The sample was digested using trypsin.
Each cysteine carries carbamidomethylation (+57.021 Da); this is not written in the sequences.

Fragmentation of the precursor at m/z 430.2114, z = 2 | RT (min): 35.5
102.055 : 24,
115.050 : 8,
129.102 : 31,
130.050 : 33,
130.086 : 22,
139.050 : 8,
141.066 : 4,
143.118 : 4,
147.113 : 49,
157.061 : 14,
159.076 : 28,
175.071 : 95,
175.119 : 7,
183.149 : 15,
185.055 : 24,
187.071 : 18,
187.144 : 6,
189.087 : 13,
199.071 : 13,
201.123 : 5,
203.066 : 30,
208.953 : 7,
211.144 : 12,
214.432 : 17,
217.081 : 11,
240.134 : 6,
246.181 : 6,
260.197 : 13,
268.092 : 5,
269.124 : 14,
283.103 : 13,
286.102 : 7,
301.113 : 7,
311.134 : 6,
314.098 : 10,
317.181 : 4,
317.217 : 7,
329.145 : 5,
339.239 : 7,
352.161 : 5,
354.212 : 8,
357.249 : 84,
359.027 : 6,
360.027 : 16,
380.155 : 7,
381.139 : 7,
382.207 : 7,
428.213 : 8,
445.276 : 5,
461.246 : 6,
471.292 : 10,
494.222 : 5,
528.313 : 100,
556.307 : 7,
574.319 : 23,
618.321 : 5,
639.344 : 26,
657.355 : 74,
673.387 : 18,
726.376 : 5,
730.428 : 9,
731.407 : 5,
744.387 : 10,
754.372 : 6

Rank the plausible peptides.
DSEGNPLK - 98%

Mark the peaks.
imm E at 102.06; y1-H2O at 129.10; y1-NH3 at 130.09; y1 at 147.11; internal-EG-CO at 159.08; a2 at 175.07; internal-PL-CO at 183.15; b2-H2O at 185.06; internal-EG at 187.07; internal-SE-CO at 189.09; internal-SE-H2O at 199.07; b2 at 203.07; internal-PL at 211.14; internal-SE at 217.08; y2 at 260.20; internal-GNP at 269.12; internal-EGN-H2O at 283.10; internal-EGN at 301.11; b3-H2O at 314.10; y3-H2O at 339.24; y3 at 357.25; internal-GNPL at 382.21; y4 at 471.29; y5 at 528.31; y6-H2O at 639.34; y6 at 657.36; y7-H2O at 726.38; y7 at 744.39

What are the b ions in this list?
b2.